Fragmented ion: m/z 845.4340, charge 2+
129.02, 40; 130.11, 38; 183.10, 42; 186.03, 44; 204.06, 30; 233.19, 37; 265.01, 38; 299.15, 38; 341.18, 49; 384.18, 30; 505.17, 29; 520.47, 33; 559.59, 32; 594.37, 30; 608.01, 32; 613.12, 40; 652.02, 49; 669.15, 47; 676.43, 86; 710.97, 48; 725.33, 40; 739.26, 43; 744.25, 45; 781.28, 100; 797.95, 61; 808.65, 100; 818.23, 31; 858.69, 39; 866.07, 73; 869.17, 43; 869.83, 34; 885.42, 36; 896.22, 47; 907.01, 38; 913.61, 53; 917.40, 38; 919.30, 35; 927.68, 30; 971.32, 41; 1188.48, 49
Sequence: EYGALFHVDGVQAVGK (90%)
Chemical formula: C77H116N20O23
Mass error: +0.7 ppm
Share of listed intensity explained: 17%
Cleavages seen: 5 of 15
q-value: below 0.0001
Order taken from the database: E1-F6, D9-V11, Q12-V14, G15-K16
Peak labels:
1188.48 → b11
186.03 → y2-H2O
129.02 → y1-H2O
265.01 → a2
917.40 → b8
818.23 → b7
204.06 → y2
505.17 → y10(2+)

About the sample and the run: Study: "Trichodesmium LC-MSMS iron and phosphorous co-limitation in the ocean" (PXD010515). In terms of species, the sample is from Trichodesmium erythraeum IMS101. Experimental condition: strain: IMS101. Digested with trypsin. Analysis was carried out on Orbitrap Fusion. Low-resolution MS/MS; allow 0.5 m/z on fragment masses.